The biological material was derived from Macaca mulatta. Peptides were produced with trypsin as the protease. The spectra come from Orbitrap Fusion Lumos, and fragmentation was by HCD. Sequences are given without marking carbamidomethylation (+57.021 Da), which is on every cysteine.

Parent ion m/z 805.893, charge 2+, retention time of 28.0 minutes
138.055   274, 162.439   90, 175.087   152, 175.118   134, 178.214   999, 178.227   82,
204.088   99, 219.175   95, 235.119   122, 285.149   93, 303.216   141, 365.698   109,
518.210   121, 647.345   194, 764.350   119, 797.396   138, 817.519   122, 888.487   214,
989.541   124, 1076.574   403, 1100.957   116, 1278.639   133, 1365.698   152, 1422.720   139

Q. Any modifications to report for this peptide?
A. Yes. Modification(s): oxidation on W5.

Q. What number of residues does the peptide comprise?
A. The peptide has 14 residues.

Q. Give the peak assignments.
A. 303.216 (y2+) | 647.345 (y5+) | 888.487 (y7+) | 989.541 (y8+) | 1076.574 (y9+) | 1278.639 (y10+) | 1365.698 (y11+) | 1422.720 (y12+)

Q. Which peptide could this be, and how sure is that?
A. STGSW(ox)STLQTQDRK
Est. probability: 90%

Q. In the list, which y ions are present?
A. y2, y5, y7, y8, y9, y10, y11 and y12.

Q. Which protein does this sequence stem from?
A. Complement C2 (C2, F6YJW2), residues 580 to 593 (not unique: other genes encoding it, 1).